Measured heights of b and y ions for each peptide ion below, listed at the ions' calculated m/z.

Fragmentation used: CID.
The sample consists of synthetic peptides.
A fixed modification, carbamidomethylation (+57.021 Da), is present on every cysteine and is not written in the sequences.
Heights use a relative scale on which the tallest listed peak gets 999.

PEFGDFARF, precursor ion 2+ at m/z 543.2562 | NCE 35
  [988.452,110] = y8
  [859.410,999] = y7
  [764.325,10] = b7
  [712.341,330] = y6
  [693.288,20] = b6
  [655.320,80] = y5
  [460.717,210] = b8++
  [431.193,30] = b4
  [430.208,20] = y7++
  [393.224,140] = y3
  [374.171,130] = b3
  [356.674,20] = y6++
  [322.187,40] = y2
  [227.103,390] = b2

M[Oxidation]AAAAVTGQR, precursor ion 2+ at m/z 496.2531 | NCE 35
  [844.464,40] = y9
  [817.387,40] = b9
  [773.426,490] = y8
  [702.389,999] = y7
  [689.329,20] = b8
  [632.307,330] = b7
  [631.352,729] = y6
  [560.315,589] = y5
  [531.260,280] = b6
  [461.247,589] = y4
  [432.191,330] = b5
  [422.735,20] = y9++
  [387.217,50] = y8++
  [361.154,380] = b4
  [360.199,290] = y3
  [316.180,20] = y6++
  [303.178,30] = y2
  [290.117,430] = b3
  [219.080,619] = b2
  [175.119,30] = y1

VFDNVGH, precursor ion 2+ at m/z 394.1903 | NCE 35
  [688.305,160] = y6
  [575.282,20] = b5
  [541.237,999] = y5
  [426.210,60] = y4
  [362.171,60] = b3
  [344.656,60] = y6++
  [312.167,30] = y3
  [247.144,330] = b2
  [213.098,40] = y2
  [156.077,10] = y1

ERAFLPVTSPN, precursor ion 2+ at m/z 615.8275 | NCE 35
  [1001.541,999] = b9
  [945.504,30] = y9
  [914.509,360] = b8
  [874.467,10] = y8
  [813.462,529] = b7
  [727.398,100] = y7
  [714.393,40] = b6
  [551.306,30] = y10++
  [549.801,80] = b10++
  [517.262,50] = y5
  [504.257,220] = b4
  [501.274,90] = b9++
  [457.758,20] = b8++
  [418.193,190] = y4
  [357.700,20] = b6++
  [357.188,30] = b3
  [317.146,240] = y3
  [286.151,30] = b2
  [230.114,699] = y2

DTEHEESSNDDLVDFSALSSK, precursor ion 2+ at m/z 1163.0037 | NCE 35
  [1891.746,91] = b17
  [1842.824,212] = y17
  [1820.709,81] = b16
  [1733.677,202] = b15
  [1713.781,333] = y16
  [1586.609,726] = b14
  [1584.739,545] = y15
  [1497.707,343] = y14
  [1471.582,767] = b13
  [1410.675,262] = y13
  [1372.514,343] = b12
  [1296.632,232] = y12
  [1259.429,464] = b11
  [1181.605,484] = y11
  [1144.402,464] = b10
  [1105.490,626] = y20++
  [1089.951,71] = b20++
  [1066.578,565] = y10
  [1054.966,91] = y19++
  [1046.435,151] = b19++
  [1029.376,161] = b9
  [1002.919,40] = b18++
  [990.445,767] = y18++
  [953.494,414] = y9
  [946.377,20] = b17++
  [921.916,20] = y17++
  [915.333,101] = b8
  [910.858,91] = b16++
  [867.342,30] = b15++
  [857.394,30] = y16++
  [854.425,999] = y8
  [828.301,242] = b7
  [793.808,30] = b14++
  [749.357,20] = y14++
  [741.269,484] = b6
  [739.398,898] = y7
  [736.295,30] = b13++
  [705.841,20] = y13++
  [686.760,30] = b12++
  [630.218,20] = b11++
  [612.226,383] = b5
  [592.330,303] = y6
  [591.306,20] = y11++
  [572.705,10] = b10++
  [533.793,40] = y10++
  [505.298,172] = y5
  [483.183,161] = b4
  [434.261,111] = y4

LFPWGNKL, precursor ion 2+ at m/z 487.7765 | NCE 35
  [843.451,40] = b7
  [715.356,230] = b6
  [714.393,619] = y6
  [617.341,20] = y5
  [431.261,80] = y4
  [422.229,130] = b7++
  [374.240,30] = y3
  [358.213,999] = b3
  [261.160,230] = b2
  [260.197,10] = y2